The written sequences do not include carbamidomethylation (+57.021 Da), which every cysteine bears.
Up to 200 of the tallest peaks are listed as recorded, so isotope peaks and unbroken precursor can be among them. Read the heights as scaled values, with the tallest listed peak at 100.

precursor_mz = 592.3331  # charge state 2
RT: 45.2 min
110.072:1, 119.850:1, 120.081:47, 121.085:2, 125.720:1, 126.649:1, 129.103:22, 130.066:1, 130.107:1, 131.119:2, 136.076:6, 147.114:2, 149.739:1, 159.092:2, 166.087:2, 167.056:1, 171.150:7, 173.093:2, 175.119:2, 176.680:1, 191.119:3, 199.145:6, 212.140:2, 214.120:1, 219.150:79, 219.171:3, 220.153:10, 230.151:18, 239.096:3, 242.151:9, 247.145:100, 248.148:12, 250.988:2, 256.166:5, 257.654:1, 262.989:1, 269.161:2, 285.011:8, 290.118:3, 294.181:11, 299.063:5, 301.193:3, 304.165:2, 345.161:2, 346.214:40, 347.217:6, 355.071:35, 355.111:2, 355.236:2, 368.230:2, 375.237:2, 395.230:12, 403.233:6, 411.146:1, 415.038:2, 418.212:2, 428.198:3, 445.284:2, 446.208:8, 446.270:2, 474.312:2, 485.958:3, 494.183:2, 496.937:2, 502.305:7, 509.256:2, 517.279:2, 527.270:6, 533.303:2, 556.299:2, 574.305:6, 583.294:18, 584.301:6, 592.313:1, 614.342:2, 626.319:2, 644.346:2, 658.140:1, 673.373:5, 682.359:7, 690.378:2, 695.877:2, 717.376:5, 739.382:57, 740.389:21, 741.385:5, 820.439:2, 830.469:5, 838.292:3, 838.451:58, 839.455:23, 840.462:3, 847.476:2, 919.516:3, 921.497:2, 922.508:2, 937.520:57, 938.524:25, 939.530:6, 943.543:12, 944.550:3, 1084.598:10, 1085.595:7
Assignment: VFVVGVGMTKF
Posterior probability: 99%
Modified residues: none; Error: +3.8 ppm; Explained intensity: 76%; Cleavages seen: 9 of 10; Source protein: Sterol carrier protein 2 (SCP2, P22307); Residues: 14-24; Protein's organism: Homo sapiens; Measured neutral mass: 1182.652 Da
Peaks accounted for: 120.081 (imm(F)) | 121.085 (imm(F) M+1) | 166.087 (y1) | 171.150 (int VV-CO) | 199.145 (int VV) | 212.140 (int TK-H2O) | 214.120 (int GVG) | 219.150 (a2) | 220.153 (a2 M+1) | 230.151 (int TK) | 247.145 (b2) | 248.148 (b2 M+1) | 256.166 (int VVG) | 290.118 (int GMT) | 294.181 (y2) | 345.161 (int GVGM) | 346.214 (b3) | 347.217 (b3 M+1) | 355.236 (int VVGV) | 395.230 (y3) | 403.233 (int FVVG) | 418.212 (int GMTK) | 445.284 (b4) | 474.312 (a5) | 502.305 (b5) | 583.294 (y5) | 584.301 (y5 M+1) | 682.359 (y6) | 739.382 (y7) | 740.389 (y7 M+1) | 741.385 (y7 M+2) | 820.439 (y8-H2O) | 838.451 (y8) | 839.455 (y8 M+1) | 840.462 (y8 M+2) | 919.516 (y9-H2O) | 937.520 (y9) | 938.524 (y9 M+1) | 939.530 (y9 M+2) | 1084.598 (y10) | 1085.595 (y10 M+1)

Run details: Sample: Homo sapiens. Fragmentation method: HCD.